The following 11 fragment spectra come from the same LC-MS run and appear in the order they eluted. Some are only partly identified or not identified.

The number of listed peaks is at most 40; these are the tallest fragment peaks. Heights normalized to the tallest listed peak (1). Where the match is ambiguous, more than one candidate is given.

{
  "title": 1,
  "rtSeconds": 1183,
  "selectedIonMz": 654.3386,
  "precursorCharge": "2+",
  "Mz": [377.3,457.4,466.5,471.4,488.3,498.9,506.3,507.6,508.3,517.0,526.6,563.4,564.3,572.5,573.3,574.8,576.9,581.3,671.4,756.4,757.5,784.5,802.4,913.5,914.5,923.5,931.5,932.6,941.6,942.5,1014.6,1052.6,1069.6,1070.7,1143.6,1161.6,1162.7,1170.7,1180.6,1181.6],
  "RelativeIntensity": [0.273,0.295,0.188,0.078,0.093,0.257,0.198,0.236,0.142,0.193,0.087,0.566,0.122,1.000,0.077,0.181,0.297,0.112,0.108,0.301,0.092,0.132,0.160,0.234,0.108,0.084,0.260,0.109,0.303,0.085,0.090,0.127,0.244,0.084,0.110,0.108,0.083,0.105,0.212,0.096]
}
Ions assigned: 377.3 -> y3 | 506.3 -> y4 | 756.4 -> y6 | 941.6 -> y7 | 471.4 -> y7++ | 1069.6 -> y8 | 1170.7 -> y9 | 802.4 -> b6 | 931.5 -> b7 | 466.5 -> b7++ | 517.0 -> b8++ | 1161.6 -> b9 | 488.3 -> y4-H2O | 923.5 -> y7-H2O | 1052.6 -> y8-NH3 | 671.4 -> b5-H2O | 784.5 -> b6-H2O | 913.5 -> b7-H2O | 1014.6 -> b8-H2O | 1143.6 -> b9-H2O | 572.5 -> b9-H2O++ | 757.5 -> y6 isotope | 932.6 -> b7 isotope | 942.5 -> y7 isotope | 1070.7 -> y8 isotope | 1162.7 -> b9 isotope
Leading candidate: HTQK[+57.0215]HLETEK
Certainty: likely

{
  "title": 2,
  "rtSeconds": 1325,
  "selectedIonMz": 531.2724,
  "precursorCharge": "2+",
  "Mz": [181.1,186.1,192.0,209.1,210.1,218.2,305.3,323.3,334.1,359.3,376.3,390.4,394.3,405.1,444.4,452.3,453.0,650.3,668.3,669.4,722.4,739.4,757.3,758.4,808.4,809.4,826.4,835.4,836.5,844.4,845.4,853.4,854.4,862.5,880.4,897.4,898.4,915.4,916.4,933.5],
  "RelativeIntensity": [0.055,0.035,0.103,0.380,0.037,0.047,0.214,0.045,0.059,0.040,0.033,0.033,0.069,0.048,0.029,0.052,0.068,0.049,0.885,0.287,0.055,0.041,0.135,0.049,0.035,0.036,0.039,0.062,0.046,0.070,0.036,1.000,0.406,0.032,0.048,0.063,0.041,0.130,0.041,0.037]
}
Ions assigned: 218.2 -> y2 | 305.3 -> y3 | 668.3 -> y6 | 853.4 -> y7 | 209.1 -> b2 | 394.3 -> b3 | 757.3 -> b6 | 844.4 -> b7 | 915.4 -> b8 | 650.3 -> y6-H2O | 835.4 -> y7-H2O | 192.0 -> b2-NH3 | 376.3 -> b3-H2O | 739.4 -> b6-H2O | 826.4 -> b7-H2O | 897.4 -> b8-H2O | 181.1 -> a2 | 669.4 -> y6 isotope | 758.4 -> b6 isotope | 845.4 -> b7 isotope | 854.4 -> y7 isotope | 916.4 -> b8 isotope
Leading candidate: AHK[+57.0215]FSESAK
Certainty: likely

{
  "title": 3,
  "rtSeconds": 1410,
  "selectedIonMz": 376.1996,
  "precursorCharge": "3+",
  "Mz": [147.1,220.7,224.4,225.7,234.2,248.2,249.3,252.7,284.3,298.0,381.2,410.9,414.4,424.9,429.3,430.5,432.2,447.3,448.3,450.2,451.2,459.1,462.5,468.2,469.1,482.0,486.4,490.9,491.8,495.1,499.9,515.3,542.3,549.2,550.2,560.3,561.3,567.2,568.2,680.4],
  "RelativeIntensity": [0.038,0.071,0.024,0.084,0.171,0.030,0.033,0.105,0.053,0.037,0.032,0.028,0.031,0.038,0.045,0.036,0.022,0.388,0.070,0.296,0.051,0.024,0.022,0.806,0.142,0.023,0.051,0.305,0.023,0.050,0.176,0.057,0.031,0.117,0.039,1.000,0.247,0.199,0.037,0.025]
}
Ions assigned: 147.1 -> y1 | 447.3 -> y3 | 560.3 -> y4 | 381.2 -> b3 | 468.2 -> b4 | 567.2 -> b5 | 284.3 -> b5++ | 680.4 -> b6 | 490.9 -> b8++ | 429.3 -> y3-H2O | 450.2 -> b4-H2O | 225.7 -> b4-H2O++ | 549.2 -> b5-H2O | 448.3 -> y3 isotope | 469.1 -> b4 isotope | 561.3 -> y4 isotope | 568.2 -> b5 isotope
Leading candidate: HENSVLK[+57.0215]DK
Certainty: likely
Other candidates: HENSVLKD[+57.0215]K (unlikely)

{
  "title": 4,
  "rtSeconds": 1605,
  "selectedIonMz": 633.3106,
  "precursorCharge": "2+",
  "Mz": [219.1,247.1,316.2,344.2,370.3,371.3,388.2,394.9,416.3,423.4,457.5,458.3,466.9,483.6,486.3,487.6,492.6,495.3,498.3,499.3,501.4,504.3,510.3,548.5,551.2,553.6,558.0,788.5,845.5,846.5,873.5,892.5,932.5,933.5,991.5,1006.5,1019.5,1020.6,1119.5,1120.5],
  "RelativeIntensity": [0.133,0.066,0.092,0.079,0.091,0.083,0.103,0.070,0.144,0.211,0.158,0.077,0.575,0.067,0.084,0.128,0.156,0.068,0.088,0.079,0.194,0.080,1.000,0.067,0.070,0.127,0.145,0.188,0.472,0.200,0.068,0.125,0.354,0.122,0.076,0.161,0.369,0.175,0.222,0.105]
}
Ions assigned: 388.2 -> y3 | 788.5 -> y6 | 394.9 -> y6++ | 845.5 -> y7 | 423.4 -> y7++ | 932.5 -> y8 | 466.9 -> y8++ | 1019.5 -> y9 | 510.3 -> y9++ | 247.1 -> b2 | 1006.5 -> b9 | 1119.5 -> b10 | 370.3 -> y3-H2O | 498.3 -> y4-H2O | 501.4 -> y9-H2O++ | 316.2 -> b3-H2O | 219.1 -> a2 | 846.5 -> y7 isotope | 933.5 -> y8 isotope | 1020.6 -> y9 isotope | 1120.5 -> b10 isotope
Leading candidate: DMSSGK[+57.0215]SQQIK
Certainty: likely

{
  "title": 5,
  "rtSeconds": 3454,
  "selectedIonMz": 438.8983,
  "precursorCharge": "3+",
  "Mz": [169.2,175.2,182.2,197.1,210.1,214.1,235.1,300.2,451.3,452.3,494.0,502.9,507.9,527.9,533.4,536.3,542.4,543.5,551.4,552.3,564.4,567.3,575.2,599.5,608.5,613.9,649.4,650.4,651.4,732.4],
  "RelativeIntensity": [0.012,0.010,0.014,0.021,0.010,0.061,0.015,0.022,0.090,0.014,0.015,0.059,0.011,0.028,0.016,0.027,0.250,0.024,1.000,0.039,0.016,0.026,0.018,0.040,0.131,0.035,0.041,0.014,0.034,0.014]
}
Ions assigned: 451.3 -> y3 | 651.4 -> y5 | 502.9 -> y8++ | 551.4 -> y9++ | 608.5 -> y10++ | 214.1 -> b2 | 542.4 -> y9-H2O++ | 599.5 -> y10-H2O++ | 197.1 -> b2-NH3 | 452.3 -> y3 isotope
Leading candidate: VNPHTN[+0.9840]SLIYR
Certainty: probable
Monoisotopic mass: 1313.6728 Da
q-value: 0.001

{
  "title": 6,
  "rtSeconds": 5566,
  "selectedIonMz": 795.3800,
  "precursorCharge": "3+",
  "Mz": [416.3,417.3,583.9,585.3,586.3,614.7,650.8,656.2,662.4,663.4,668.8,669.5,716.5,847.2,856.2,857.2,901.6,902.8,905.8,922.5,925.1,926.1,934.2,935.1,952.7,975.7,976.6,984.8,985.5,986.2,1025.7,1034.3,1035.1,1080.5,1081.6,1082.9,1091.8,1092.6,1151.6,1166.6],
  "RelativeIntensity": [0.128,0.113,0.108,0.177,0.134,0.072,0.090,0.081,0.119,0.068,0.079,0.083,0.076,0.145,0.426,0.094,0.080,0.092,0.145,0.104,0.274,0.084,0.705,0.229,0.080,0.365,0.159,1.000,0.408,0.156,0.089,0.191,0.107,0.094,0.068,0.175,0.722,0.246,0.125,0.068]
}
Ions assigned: 416.3 -> y4 | 662.4 -> y6 | 922.5 -> y8 | 1080.5 -> y10 | 1151.6 -> y11 | 668.8 -> y12++ | 856.2 -> y15++ | 905.8 -> y16++ | 934.2 -> y17++ | 984.8 -> y18++ | 1034.3 -> y19++ | 1091.8 -> y20++ | 716.5 -> y13-H2O++ | 847.2 -> y15-H2O++ | 925.1 -> y17-H2O++ | 663.4 -> y6 isotope | 1081.6 -> y10 isotope
Leading candidate: TTDVTGVC[+57.0215]TLK[+57.0215]AGTEMVM[+15.9949]PGDK
Certainty: possible
Other candidates: TTDVTGVC[+57.0215]TLK[+57.0215]AGTEM[+15.9949]VMPGDK (unlikely)

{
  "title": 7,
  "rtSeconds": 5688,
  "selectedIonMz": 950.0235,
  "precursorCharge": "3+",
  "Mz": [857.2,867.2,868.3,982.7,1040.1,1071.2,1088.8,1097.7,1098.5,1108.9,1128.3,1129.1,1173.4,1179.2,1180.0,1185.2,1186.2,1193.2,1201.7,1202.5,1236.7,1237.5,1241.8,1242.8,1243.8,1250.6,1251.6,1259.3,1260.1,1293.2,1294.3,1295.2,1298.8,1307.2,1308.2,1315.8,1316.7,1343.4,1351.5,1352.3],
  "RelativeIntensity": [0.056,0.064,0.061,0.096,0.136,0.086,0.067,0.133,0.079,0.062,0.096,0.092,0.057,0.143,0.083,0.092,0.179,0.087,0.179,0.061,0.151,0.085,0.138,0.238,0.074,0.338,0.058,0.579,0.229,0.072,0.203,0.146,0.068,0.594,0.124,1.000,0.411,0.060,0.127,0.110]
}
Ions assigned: 1201.7 -> y20++ | 1259.3 -> y21++ | 1315.8 -> y22++ | 982.7 -> b17++ | 1040.1 -> b18++ | 1097.7 -> b19++ | 1179.2 -> b20++ | 1236.7 -> b21++ | 1294.3 -> b22++ | 1351.5 -> b23++
Leading candidate: AM[+15.9949]LN[+0.9840]GEEYAHLKDEDDDDDYDDNE
Certainty: possible

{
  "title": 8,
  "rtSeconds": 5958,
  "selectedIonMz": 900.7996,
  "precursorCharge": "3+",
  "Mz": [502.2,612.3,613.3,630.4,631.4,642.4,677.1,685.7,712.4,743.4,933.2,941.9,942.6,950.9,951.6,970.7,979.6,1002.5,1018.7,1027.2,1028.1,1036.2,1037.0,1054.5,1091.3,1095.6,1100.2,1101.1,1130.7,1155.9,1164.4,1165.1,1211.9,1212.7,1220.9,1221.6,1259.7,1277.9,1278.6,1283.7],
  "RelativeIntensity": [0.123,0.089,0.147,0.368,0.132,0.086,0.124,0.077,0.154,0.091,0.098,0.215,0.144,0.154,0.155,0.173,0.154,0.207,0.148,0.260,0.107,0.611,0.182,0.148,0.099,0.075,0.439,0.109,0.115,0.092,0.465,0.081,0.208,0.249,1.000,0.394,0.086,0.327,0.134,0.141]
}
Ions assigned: 502.2 -> y4 | 630.4 -> y5 | 743.4 -> y6 | 1002.5 -> y9 | 1130.7 -> y10 | 1259.7 -> y11 | 1054.5 -> b9 | 1212.7 -> b11 | 1283.7 -> b12 | 642.4 -> b12++ | 685.7 -> b13++ | 950.9 -> b18++ | 979.6 -> b19++ | 1036.2 -> b20++ | 1100.2 -> b21++ | 1164.4 -> b22++ | 1220.9 -> b23++ | 1277.9 -> b24++ | 612.3 -> y5-H2O | 613.3 -> y5-NH3 | 677.1 -> b13-H2O++ | 712.4 -> b14-H2O++ | 1027.2 -> b20-H2O++ | 1091.3 -> b21-H2O++ | 631.4 -> y5 isotope
Leading candidate: K[+57.0215]VADLNNEISAASAEQTTGIQQINK
Certainty: likely
Other candidates: KVAD[+57.0215]LNNEISAASAEQTTGIQQINK (unlikely); KVADLNNE[+57.0215]ISAASAEQTTGIQQINK (unlikely)

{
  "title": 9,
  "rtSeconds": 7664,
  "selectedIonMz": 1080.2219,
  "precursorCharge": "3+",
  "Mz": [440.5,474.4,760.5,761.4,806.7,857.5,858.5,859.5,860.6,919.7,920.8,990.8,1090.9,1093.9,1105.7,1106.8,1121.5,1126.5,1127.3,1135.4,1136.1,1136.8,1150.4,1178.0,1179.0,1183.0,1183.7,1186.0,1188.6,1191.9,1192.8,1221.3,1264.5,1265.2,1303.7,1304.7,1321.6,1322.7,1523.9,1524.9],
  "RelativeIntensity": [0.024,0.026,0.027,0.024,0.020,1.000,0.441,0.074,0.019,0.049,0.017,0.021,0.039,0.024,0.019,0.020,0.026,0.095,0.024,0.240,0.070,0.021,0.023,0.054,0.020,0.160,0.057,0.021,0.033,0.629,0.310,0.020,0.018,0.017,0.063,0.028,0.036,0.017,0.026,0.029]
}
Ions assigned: 474.4 -> y4 | 760.5 -> y7 | 857.5 -> y8 | 1188.6 -> y11 | 1303.7 -> y12 | 440.5 -> b4 | 919.7 -> b9 | 990.8 -> b10 | 1523.9 -> b15 | 1135.4 -> b22++ | 1191.9 -> b23++ | 1126.5 -> b22-H2O++ or b22-NH3++ | 1183.0 -> b23-H2O++ or b23-NH3++ | 920.8 -> b9 isotope
Leading candidate: RLGIPVVAIADTN[+0.9840]SDPESVDFAIPGNDDAIR
Certainty: likely

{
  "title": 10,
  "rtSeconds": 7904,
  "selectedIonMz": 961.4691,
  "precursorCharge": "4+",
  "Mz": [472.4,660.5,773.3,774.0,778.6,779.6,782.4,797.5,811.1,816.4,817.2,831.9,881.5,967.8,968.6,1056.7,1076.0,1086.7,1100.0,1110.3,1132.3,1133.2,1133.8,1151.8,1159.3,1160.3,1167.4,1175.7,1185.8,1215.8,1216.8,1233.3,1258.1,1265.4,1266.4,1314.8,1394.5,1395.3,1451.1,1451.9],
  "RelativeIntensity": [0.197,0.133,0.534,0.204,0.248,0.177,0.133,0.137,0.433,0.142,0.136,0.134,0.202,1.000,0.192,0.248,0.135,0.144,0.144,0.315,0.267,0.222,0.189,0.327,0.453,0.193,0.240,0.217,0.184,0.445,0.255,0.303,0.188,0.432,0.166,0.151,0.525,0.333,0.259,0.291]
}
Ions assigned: 660.5 -> y6 | 472.4 -> y9++ | 1056.7 -> y10 | 1185.8 -> y11 | 1314.8 -> y12 | 1159.3 -> b21++ | 773.3 -> b21+++ | 1215.8 -> b22++ | 811.1 -> b22+++ | 1265.4 -> b23++ | 1451.1 -> b26++ | 967.8 -> b26+++ | 1175.7 -> b32+++ | 1233.3 -> b34+++ | 1100.0 -> y21++ or b30+++ | 1394.5 -> b25++ or y26++
Leading candidate: GHVDLTDMK[+58.0055]AYINQGESGENVLVEEIPADLVETAK
Certainty: unlikely

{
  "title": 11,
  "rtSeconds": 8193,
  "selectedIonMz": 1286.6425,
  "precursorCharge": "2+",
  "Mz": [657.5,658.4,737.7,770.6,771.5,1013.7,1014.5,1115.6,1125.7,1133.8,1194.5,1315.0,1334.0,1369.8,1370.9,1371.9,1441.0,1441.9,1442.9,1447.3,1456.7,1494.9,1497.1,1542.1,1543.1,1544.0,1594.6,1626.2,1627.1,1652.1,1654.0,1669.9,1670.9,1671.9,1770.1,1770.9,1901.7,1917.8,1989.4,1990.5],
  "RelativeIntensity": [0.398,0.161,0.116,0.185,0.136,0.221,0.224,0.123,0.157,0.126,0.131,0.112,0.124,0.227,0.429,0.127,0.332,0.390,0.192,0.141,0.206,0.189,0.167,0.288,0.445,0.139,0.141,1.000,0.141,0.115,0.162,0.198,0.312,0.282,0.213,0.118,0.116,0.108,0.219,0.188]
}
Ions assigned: 657.5 -> y6 | 770.6 -> y7 | 1014.5 -> y9 | 1370.9 -> y13 | 1441.9 -> y14 | 1543.1 -> y15 | 1670.9 -> y16 | 1770.1 -> y17 | 1194.5 -> y23++ | 1654.0 -> y16-NH3 | 1013.7 -> b10-NH3 | 658.4 -> y6 isotope | 1371.9 -> y13 isotope | 1442.9 -> y14 isotope | 1544.0 -> y15 isotope | 1671.9 -> y16 isotope | 1770.9 -> y17 isotope
Leading candidate: NANDGISMVQTAEGGLN[+0.9840]EIGNIVVR
Certainty: unlikely
Other candidates: NANDGISMVQTAEGGLNEIGN[+0.9840]IVVR (unlikely); NAN[+0.9840]DGISMVQTAEGGLNEIGNIVVR (unlikely); NANDGISMVQ[+0.9840]TAEGGLNEIGNIVVR (unlikely)

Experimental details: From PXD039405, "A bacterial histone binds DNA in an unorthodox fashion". The sample: organism: Bdellovibrio bacteriovorus; material: cells; extract: sucrose gradient top fraction (soluble cytosolic proteins); method: LTQ Orbitrap Velos, CID, 120 min stepped gradient. Proteolysis: trypsin. Peptides were fragmented with CID. Low-resolution MS/MS; allow 0.5 m/z on fragment masses.